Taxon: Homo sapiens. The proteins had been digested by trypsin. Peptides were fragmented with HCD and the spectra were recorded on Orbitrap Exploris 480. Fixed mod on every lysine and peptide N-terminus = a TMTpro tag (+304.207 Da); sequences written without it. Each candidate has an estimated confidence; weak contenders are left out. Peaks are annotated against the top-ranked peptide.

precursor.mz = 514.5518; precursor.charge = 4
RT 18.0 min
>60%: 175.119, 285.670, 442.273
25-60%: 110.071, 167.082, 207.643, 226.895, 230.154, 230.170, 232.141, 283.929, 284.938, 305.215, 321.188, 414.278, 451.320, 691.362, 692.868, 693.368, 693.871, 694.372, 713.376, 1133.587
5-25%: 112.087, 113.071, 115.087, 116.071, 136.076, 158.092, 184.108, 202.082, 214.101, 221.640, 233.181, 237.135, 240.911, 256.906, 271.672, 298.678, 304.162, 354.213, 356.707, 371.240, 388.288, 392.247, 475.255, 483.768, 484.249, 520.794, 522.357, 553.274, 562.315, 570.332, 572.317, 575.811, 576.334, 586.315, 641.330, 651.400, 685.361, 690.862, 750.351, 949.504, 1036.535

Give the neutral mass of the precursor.
Taking the proton mass 1.00728 off the m/z and then multiplying by 4 gives 2054.178 Da.

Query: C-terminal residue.
K, that is, lysine.

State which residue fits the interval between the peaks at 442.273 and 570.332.
The residue mass of glutamine (Q) is 128.059, which matches the gap of 128.059.

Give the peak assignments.
442.27 b1, 285.67 b2(2+), 110.07 imm(H), 321.19 b3(2+), 305.22 whole tag, 451.32 y1, 414.28 a1, 356.71 b4(2+), 522.36 y2, 221.64 b1(2+), 651.40 y3, 570.33 b2

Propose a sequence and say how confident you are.
HQAAMEKEAK
Match confidence: firm, 99%
Other candidates: none

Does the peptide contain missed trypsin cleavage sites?
1 missed, following K7.